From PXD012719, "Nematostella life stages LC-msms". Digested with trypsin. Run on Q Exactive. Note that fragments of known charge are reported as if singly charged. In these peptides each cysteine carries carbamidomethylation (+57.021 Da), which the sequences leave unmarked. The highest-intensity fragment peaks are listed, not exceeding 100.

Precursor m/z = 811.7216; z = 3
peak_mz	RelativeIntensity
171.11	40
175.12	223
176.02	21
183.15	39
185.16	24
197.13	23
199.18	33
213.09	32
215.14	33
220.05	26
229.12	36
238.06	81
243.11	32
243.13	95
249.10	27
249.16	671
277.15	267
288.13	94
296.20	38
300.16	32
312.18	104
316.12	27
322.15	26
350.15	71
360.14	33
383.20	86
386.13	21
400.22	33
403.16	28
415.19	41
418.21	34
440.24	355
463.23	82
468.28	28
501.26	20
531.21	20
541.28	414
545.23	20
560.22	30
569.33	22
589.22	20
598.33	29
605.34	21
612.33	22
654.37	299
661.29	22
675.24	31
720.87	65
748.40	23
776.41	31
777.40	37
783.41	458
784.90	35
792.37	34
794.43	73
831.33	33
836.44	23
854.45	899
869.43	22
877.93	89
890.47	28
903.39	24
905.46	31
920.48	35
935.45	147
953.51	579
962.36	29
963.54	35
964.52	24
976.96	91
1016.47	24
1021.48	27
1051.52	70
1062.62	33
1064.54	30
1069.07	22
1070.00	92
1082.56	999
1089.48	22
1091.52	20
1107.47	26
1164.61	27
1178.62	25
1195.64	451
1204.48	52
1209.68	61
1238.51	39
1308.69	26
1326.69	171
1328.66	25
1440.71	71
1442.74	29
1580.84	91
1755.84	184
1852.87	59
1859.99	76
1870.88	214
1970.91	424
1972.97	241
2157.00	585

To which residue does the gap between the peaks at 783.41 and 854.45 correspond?
The gap equals 71.04 and corresponds to alanine (A), which has a residue mass of 71.04.

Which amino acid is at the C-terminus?
Arginine, symbol R.

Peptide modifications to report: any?
None to report.

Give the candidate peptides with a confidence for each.
IYWTDGEQNMIEVAELTGAHR, secure

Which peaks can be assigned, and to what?
internal VA at 171.11, y1 at 175.12, internal LT-H2O at 197.13, internal LT at 215.14, internal EV at 229.12, internal QN at 243.11, internal IE at 243.13, a2 at 249.16, b2 at 277.15, internal WT at 288.13, internal EVA at 300.16, y2 at 312.18, internal YW-CO at 322.15, internal YW at 350.15, internal WTD at 403.16, y4 at 440.24, b3 at 463.23, y5 at 541.28, y11++ at 598.33, y6 at 654.37, b5-H2O at 661.29, y13++ at 720.87, y7 at 783.41, y14++ at 784.90, y8-H2O at 836.44, y8 at 854.45, y16-NH3++ at 869.43, y16++ at 877.93, y17++ at 935.45, y9 at 953.51, y18-H2O++ at 976.96, y10-H2O at 1064.54, y19-H2O++ at 1070.00, y10 at 1082.56, b9 at 1107.47, y11-NH3 at 1178.62, y11 at 1195.64, b10 at 1238.51, y12 at 1326.69, y13 at 1440.71, y17-NH3 at 1852.87, y18 at 1970.91, y19 at 2157.00

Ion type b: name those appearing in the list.
b2, b3, b9 and b10.

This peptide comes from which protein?
EGF-like domain-containing protein (NEMVEDRAFT_v1g60176, A7RXU8), residues 493 to 513.

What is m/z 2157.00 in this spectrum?
m/z 2157.00 = y19; the last 19 residues (WTDGEQNMIEVAELTGAHR), charge 1+.